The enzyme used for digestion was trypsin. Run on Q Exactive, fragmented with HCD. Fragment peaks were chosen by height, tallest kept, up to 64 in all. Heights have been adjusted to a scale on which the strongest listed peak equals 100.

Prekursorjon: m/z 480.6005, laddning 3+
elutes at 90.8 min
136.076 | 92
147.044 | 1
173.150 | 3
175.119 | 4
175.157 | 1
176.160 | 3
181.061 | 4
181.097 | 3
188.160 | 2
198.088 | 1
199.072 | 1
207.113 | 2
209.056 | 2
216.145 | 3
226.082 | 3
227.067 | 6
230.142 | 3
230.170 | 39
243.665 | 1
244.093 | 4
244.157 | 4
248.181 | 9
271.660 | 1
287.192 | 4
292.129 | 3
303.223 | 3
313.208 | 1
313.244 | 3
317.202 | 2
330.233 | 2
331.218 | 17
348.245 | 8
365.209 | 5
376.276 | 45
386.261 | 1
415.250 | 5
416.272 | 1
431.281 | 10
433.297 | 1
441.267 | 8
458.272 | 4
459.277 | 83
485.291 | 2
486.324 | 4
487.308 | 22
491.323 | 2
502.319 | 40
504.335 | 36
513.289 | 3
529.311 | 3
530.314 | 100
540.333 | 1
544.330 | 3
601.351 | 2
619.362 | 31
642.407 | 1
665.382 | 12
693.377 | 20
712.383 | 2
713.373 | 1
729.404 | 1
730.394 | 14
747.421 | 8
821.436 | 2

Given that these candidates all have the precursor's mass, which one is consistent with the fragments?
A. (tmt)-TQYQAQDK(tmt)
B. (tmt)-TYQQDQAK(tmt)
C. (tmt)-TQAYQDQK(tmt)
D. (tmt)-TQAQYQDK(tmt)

Option C: (tmt)-TQAYQDQK(tmt). Matching b and y ions: 5 for A, 2 for B, 9 for C and 6 for D.

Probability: 99%
Matched peaks:
imm(Y)	136.08
whole tag	230.17
int(QD)	244.09
y2-NH3++	244.16
int(YQ)	292.13
a1	303.22
b1	331.22
y4-H2O++	365.21
y1	376.28
a2	431.28
b2-H2O	441.27
b2	459.28
y2-H2O	486.32
y2-NH3	487.31
a3	502.32
y2	504.34
b3-NH3	513.29
b3	530.31
y3-H2O	601.35
y3	619.36
a4	665.38
b4	693.38
y4-H2O	729.40
y4-NH3	730.39
y4	747.42
b5	821.44